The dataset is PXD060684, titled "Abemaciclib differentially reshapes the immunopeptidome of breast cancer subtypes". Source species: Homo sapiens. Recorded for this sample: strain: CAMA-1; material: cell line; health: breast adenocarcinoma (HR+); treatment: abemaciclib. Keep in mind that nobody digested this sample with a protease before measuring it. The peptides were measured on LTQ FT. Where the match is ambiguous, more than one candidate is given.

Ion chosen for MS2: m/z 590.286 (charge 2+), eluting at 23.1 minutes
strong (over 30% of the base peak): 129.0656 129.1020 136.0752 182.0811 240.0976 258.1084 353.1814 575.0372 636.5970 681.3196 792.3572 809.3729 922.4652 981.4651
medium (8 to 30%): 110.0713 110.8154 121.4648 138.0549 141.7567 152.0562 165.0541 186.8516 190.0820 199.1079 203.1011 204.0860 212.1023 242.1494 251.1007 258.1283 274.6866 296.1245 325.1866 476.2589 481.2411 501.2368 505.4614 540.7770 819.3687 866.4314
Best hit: EQIQKEQNY
Probability: 99%
Intensity explained: 53%; Cleavages seen: 5 of 8; From protein: Transmembrane emp24 domain-containing protein 9 (TMED9, Q9BVK6); Location: 176-184; Measured neutral mass: 1178.557 Da; Order not fixed by the main ion series: E1-Q2, K5-Q7
Assigned peaks: y7 = 922.4652, imm Y = 136.0752, b2 = 258.1084, b2-H2O = 240.0976, b8-NH3 = 981.4651, y6 = 809.3729, b3-H2O = 353.1814, y5 = 681.3196, y1 = 182.0811, y6-NH3 = 792.3572, y2 = 296.1245, b7-H2O = 866.4314, b4-H2O = 481.2411, internal QI = 242.1494